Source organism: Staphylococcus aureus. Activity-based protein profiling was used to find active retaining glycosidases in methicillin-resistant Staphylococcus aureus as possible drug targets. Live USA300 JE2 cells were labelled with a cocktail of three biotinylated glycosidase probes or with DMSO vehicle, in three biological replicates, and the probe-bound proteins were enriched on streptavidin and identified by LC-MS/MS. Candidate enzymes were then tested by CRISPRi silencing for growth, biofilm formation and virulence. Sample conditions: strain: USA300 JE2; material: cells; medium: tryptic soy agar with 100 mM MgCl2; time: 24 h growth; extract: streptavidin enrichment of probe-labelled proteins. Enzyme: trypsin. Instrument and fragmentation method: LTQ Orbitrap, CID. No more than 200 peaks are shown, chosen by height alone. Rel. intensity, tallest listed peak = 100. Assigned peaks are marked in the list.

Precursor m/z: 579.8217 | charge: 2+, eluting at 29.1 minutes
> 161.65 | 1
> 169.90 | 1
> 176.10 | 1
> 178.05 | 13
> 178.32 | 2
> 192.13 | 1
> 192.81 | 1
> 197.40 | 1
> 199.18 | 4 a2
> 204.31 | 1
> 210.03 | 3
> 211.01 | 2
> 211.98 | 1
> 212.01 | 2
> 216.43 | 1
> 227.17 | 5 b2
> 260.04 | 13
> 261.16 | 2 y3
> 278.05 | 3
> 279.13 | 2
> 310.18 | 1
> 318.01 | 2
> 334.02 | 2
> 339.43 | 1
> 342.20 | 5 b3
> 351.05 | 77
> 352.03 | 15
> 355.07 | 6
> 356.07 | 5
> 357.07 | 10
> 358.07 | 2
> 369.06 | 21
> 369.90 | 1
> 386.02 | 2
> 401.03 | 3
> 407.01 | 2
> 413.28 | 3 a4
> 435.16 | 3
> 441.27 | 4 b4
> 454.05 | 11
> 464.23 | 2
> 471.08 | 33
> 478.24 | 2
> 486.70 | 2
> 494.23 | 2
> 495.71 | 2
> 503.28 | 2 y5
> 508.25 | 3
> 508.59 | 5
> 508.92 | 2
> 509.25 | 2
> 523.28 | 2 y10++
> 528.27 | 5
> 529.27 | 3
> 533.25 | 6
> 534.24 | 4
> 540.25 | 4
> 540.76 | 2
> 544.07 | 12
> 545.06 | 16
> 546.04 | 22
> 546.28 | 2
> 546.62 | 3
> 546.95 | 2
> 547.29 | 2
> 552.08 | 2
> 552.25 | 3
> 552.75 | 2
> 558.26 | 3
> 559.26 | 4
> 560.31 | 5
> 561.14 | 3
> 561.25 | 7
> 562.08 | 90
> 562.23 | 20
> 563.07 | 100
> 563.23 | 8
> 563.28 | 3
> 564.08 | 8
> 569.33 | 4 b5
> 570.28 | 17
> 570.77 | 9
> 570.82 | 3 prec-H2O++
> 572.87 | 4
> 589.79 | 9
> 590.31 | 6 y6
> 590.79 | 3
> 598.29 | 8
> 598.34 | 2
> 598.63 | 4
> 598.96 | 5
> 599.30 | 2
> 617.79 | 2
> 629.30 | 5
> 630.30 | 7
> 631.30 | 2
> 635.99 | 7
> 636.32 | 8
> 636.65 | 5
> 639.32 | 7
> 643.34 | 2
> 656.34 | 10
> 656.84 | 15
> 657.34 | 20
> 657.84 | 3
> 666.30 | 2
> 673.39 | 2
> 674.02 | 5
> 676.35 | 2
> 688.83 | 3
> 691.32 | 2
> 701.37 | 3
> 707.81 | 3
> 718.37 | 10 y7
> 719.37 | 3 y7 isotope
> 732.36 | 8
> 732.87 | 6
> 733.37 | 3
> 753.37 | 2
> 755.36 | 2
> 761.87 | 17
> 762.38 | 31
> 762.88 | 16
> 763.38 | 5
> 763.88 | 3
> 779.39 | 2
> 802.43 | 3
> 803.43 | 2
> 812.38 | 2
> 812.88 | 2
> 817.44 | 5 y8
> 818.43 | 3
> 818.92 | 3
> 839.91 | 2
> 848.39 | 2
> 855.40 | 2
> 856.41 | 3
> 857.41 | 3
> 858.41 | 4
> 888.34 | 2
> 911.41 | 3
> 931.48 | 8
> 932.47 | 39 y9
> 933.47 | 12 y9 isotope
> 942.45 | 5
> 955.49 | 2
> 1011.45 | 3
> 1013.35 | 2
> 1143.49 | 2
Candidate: LIDVQSELGGK
Estimated probability: 0.90
Competing matches: none
Modified residues: none
Formula: C50H87N13O18
Precursor error: -0.3 ppm
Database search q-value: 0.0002
Source protein: Ferredoxin--NADP reductase (SAV2372, Q99RQ5)
Residues: 29-39
Residues whose order the peaks leave open: E7-L8, G9-K11